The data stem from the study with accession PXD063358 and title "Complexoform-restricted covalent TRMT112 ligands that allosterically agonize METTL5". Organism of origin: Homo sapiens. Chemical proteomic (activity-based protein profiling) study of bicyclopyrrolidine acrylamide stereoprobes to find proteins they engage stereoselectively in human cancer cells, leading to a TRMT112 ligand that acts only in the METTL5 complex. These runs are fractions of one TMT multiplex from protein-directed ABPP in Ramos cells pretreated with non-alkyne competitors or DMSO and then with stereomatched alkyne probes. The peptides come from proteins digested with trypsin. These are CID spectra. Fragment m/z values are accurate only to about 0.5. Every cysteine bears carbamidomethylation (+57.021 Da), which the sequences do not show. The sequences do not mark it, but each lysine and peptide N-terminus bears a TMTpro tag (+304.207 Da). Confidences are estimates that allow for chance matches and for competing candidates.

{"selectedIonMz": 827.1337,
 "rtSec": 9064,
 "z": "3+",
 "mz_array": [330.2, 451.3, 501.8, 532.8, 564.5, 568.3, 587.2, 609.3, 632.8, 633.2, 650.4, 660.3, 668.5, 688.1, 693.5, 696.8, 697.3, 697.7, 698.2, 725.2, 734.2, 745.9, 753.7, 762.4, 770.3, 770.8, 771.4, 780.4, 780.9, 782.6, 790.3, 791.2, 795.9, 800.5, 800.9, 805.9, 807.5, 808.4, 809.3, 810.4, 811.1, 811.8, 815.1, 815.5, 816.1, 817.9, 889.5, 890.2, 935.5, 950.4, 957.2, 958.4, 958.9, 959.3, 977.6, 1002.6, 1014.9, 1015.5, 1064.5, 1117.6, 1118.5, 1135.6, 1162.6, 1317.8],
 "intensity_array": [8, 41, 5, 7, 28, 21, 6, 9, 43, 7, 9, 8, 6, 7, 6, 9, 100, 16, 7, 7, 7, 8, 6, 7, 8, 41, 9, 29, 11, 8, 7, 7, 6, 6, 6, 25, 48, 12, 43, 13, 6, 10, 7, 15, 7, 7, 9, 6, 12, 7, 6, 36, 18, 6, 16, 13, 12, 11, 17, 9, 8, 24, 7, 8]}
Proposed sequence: LQDDILDSLGQGINELK (prob. 99%)
Theoretical neutral mass: 2478.3827 Da; Precursor error: -1.4 ppm; Intensity explained: 33%; Protein: DENN domain-containing protein 2D (DENND2D, Q9H6A0); Species: Homo sapiens; Observed mass: 2478.379 Da
Labelled peaks: 451.3 is y1, 564.5 is y2, 650.4 is b9-H2O++, 693.5 is y3, 771.4 is b12-H2O++, 780.4 is b12++, 795.9 is y12++, 807.5 is y4, 808.4 is y4 isotope, 889.5 is b5, 958.4 is b15++, 977.6 is y6, 1002.6 is b6, 1014.9 is b16++, 1117.6 is b7, 1118.5 is b7 isotope, 1162.6 is y8, 1317.8 is b9